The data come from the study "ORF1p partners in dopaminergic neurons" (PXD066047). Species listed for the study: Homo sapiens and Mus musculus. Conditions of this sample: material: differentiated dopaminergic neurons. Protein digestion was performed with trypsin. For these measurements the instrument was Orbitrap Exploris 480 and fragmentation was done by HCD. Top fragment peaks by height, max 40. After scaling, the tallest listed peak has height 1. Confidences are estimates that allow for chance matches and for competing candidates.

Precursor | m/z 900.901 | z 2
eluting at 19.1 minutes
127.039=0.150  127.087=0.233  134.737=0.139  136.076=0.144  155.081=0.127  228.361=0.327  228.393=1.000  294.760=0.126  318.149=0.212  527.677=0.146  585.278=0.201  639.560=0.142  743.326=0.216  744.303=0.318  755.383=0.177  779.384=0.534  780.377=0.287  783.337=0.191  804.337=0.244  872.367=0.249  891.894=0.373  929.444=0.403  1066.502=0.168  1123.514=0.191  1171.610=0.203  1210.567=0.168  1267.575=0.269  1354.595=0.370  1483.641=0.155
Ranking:
#1 GPYESGSGHSSGLGHRES | 99%
Modified residues: none; Calculated monoisotopic mass: 1799.7823 Da; Explained intensity: 46%; Bond coverage: 10 of 17; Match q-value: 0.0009; Organism: Homo sapiens; Neutral mass: 1799.787 Da
Interpreted peaks:
585.28 → y5+
755.38 → y7+
929.44 → y9+
1066.50 → y10+
1123.51 → y11+
1210.57 → y12+
1267.58 → y13+
1354.60 → y14+
1483.64 → y15+
155.08 → b2+
318.15 → b3+
872.37 → b9+
127.09 → a2+
891.89 → precursor-H2O++
136.08 → Imm-Y